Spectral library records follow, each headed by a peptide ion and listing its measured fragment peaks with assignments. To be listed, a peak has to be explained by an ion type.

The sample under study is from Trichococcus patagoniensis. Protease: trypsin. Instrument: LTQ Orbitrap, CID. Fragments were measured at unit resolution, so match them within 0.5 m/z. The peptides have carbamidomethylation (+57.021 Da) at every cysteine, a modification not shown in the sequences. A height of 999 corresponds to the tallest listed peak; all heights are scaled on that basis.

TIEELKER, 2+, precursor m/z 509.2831
187.21:395 a2,
215.07:105 b2,
304.21:121 y2,
344.14:45 b3,
393.26:277 y6-H2O++,
402.16:452 y6++,
415.18:20 y3-NH3,
432.43:136 y3,
458.98:85 y7++,
473.18:69 b4,
500.28:171 prec-H2O++,
545.41:166 y4,
674.55:128 y5,
675.72:22 y5 isotope,
803.31:999 y6,
804.35:68 y6 isotope,
825.48:22 b7-H2O,
843.64:66 b7
ID confidence: confident

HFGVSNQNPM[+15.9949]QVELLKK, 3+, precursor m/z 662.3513
441.03:178 b4,
551.29:665 y9++,
608.18:94 y10++,
624.26:89 b6-H2O,
628.64:72 b11++,
630.27:138 y5,
678.22:97 b12++,
729.39:114 y6 or y12++,
742.68:86 b13++,
770.39:180 b7,
772.99:210 y13++,
790.39:133 b14-H2O++,
799.48:271 b14++,
850.80:999 y15++,
855.88:81 b15++,
857.55:105 y7,
884.23:571 b8,
885.32:175 b8 isotope,
924.72:656 y16++,
1101.32:421 y9,
1102.47:92 y9 isotope
ID confidence: confident

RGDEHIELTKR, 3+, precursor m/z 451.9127
129.04:108 a1,
174.99:77 y1,
298.28:472 b5++,
301.07:247 a3,
329.17:720 b3,
354.80:126 b6++,
380.25:272 y6++,
404.35:151 y3,
410.40:63 b7-H2O++,
419.36:372 b7++,
445.94:74 prec-H2O+++,
458.26:102 b4,
475.61:186 b8++,
504.46:218 y8-H2O++,
513.62:615 y8++,
517.45:471 y4,
518.32:60 y4 isotope,
561.99:80 y9-H2O++,
578.30:56 b5-NH3,
595.19:999 b5,
596.30:201 b5 isotope,
646.34:629 y5,
647.52:227 y5 isotope,
759.43:144 y6,
1051.46:94 b9
ID confidence: confident